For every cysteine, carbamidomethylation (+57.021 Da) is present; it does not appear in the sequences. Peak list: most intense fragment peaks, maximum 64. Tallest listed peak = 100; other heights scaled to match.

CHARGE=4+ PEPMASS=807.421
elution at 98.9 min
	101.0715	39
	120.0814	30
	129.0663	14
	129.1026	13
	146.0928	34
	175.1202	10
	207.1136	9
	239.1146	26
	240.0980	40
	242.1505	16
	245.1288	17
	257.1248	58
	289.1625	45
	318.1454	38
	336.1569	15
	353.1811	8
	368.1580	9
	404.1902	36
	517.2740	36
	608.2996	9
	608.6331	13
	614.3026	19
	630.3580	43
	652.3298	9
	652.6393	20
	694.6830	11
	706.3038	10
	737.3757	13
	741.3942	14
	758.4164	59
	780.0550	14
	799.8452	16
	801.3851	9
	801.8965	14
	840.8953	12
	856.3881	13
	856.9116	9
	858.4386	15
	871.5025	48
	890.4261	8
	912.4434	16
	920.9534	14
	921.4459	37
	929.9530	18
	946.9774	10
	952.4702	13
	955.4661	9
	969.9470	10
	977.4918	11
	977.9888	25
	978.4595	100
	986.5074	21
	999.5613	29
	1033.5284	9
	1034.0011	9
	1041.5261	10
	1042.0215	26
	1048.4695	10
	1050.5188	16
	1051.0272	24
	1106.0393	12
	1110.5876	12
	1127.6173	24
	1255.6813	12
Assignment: QQPADAAARPGVHETLSEIQQQLQLLDNR
Confidence: 0.90
Lower-ranked matches: none in contention
Modified residues: none
Elemental formula: C136H224N44O47
Bonds covered: 12 of 28
Species: Mus musculus
Precursor neutral mass: 3225.655 Da
Order taken from the database: P3-E18
Annotated peaks:
- 175.12: y1
- 289.16: y2
- 404.19: y3
- 517.27: y4
- 630.36: y5
- 758.42: y6
- 871.50: y7
- 999.56: y8
- 1127.62: y9
- 1255.68: y10
- 257.12: b2
- 929.95: b18²⁺
- 986.51: b19²⁺
- 741.39: y6-NH3
- 1110.59: y9-NH3
- 239.11: b2-H2O
- 240.10: b2-NH3
- 920.95: b18-H2O²⁺
- 921.45: b18-NH3²⁺
- 977.49: b19-H2O²⁺
- 977.99: b19-NH3²⁺
- 1041.53: b20-H2O²⁺
- 1042.02: b20-NH3²⁺
- 1106.04: b21-NH3²⁺
- 101.07: a1
- 242.15: IQ internal
- 368.16: HET internal

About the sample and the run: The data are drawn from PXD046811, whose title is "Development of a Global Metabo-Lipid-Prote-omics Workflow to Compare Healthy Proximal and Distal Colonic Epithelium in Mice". Organism: Mus musculus. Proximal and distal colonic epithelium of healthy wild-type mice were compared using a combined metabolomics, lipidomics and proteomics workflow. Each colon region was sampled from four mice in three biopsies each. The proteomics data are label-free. Proteins were subjected to digestion with trypsin. Acquisition details: instrument Q Exactive HF-X, fragmentation HCD.